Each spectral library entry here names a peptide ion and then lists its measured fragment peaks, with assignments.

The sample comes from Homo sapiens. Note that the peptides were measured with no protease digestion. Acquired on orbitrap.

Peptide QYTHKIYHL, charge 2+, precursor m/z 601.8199
84.081	3	imm K-NH3
86.097	3	imm L/I
110.072	9	imm H
129.102	6	?
136.076	4	imm Y
156.077	3	?
209.531	3	?
246.124	2	?
247.107	4	?
264.134	5	a2
269.161	9	y2
274.118	2	b2-H2O
301.129	3	?
405.734	1	y6++
432.223	3	y3
485.212	3	?
513.210	1	b4-NH3
513.269	1	?
518.757	1	?
527.265	7	b8-H2O++
542.309	3	internal-HKIY
592.817	8	prec-H2O++
641.305	2	b5-NH3
643.356	1	?
673.401	4	y5
679.366	1	?
735.390	2	?
736.382	1	?
780.414	3	?
810.461	3	y6
911.506	6	y7
917.453	2	b7-NH3
1026.522	7	?
1054.514	25	b8-NH3
1071.525	12	b8
1139.601	3	?
1167.604	6	?
1174.584	13	?
1185.615	29	?
1202.574	100	?
Assignment confidence: high, 99%

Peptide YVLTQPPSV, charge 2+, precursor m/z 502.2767
70.066	33	imm P
72.082	26	imm V
74.061	6	imm T
84.045	2	imm Q-NH3
84.082	5	?
86.097	36	imm L/I
101.072	3	imm Q
118.087	13	y1
120.081	6	?
129.103	10	?
132.103	8	?
136.076	20	imm Y
150.059	3	?
157.134	2	?
166.087	5	?
173.129	2	?
185.092	4	internal-PS
187.108	5	y2-H2O
197.129	2	internal-LT-H2O
205.119	6	y2
208.522	6	?
215.139	5	internal-LT
230.114	3	internal-TQ
235.145	38	a2
263.140	31	b2
282.146	10	internal-PPS
302.171	20	y3
325.188	3	internal-LTQ-H2O
343.199	3	internal-LTQ
376.224	8	b3
378.235	3	?
381.214	10	y4-H2O
389.251	3	?
399.225	100	y4
459.261	5	b4-H2O
477.273	5	b4
493.289	7	?
587.321	2	b5-H2O
605.331	9	b5
805.442	7	?
Assignment confidence: high, 99%